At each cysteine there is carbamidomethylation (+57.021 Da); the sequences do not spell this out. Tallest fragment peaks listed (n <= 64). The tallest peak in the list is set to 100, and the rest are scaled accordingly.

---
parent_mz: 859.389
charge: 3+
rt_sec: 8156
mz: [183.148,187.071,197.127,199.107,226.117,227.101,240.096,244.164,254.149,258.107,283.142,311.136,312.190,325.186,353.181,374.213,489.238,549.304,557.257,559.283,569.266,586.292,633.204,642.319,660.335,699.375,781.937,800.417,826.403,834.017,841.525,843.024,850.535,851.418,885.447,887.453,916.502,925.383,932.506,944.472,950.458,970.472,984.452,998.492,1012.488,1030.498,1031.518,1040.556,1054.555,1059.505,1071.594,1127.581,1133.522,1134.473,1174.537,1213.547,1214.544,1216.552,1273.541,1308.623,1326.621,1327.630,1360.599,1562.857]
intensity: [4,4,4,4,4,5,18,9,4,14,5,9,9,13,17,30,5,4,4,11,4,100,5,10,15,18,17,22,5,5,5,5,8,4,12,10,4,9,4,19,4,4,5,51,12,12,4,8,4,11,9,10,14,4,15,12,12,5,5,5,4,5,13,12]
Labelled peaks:
  374.213 y3 +AQR
  489.238 y4 +D
  586.292 y5 +P
  699.375 y6 +L
  800.417 y7 +T
  887.453 y8 +S
  944.472 y9 +G
  1059.505 y10 +D
  1174.537 y11 +D
  1360.599 y13 +GE
  199.107 b2 +TP
  312.190 b3 +L
  660.335 b6 +YGQ
  1030.498 b9 +PSW
  569.266 y5-NH3
  642.319 b6-H2O
  826.403 b8-H2O
  1012.488 b9-H2O
  187.071 internal-GE
  226.117 internal-QP
  559.283 internal-PLYGQ
Interpretation: TPLYGQPSWWGEDDGSTLPDAQR
Match confidence: 90%
PTMs: none; Bond coverage: 14 of 22; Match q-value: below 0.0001; Neutral mass: 2575.145 Da; Order not fixed by the main ion series: T1-P2, Y4-Q6, P7-W9, G11-E12, A21-R23

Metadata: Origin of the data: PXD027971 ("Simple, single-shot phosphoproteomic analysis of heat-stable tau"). Species in the dataset: Macaca mulatta and Rattus norvegicus. The sample: material: dorsolateral prefrontal cortex; time: 25.3 years of age; age group: aged; extract: heat-stable fraction, total lysate (unenriched). The protease used was trypsin. Instrument of acquisition: Q Exactive.